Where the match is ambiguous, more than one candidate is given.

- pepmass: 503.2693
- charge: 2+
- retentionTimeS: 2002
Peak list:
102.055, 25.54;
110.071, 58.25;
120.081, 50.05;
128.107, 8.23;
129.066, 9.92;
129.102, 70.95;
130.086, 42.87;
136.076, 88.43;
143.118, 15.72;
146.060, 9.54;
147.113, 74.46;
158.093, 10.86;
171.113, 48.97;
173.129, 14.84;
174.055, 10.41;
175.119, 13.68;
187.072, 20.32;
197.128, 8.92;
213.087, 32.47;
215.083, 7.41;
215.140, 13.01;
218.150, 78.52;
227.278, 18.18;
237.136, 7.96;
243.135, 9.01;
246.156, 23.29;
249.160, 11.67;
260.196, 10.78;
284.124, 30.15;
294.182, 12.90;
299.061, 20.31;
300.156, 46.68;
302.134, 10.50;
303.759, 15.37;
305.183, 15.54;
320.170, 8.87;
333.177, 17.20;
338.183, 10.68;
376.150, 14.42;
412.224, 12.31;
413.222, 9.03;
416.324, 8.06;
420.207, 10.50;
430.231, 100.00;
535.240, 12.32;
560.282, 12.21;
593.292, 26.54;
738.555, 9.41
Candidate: LGEIYPDAK
ID confidence: 90%
Modifications: none
Calculated monoisotopic mass: 1004.5179 Da
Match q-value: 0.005
Taxon: Drosophila melanogaster
Order taken from the database: L1-G2
Fragment assignments: 102.06 (imm E), 129.10 (y1-18), 130.09 (y1-17), 136.08 (imm Y), 143.12 (a2), 147.11 (y1), 171.11 (b2), 187.07 (int GE), 213.09 (int PD), 215.14 (int EI-28), 218.15 (y2), 243.14 (int EI), 284.12 (int PDA), 300.16 (b3), 333.18 (y3), 376.15 (int YPD), 430.23 (y4), 593.29 (y5)

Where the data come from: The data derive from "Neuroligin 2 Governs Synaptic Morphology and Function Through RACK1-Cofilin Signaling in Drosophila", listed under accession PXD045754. Species sampled: Drosophila melanogaster. The sample: extract: affinity pull-down. enzyme=trypsin. Instrument: Q Exactive, HCD.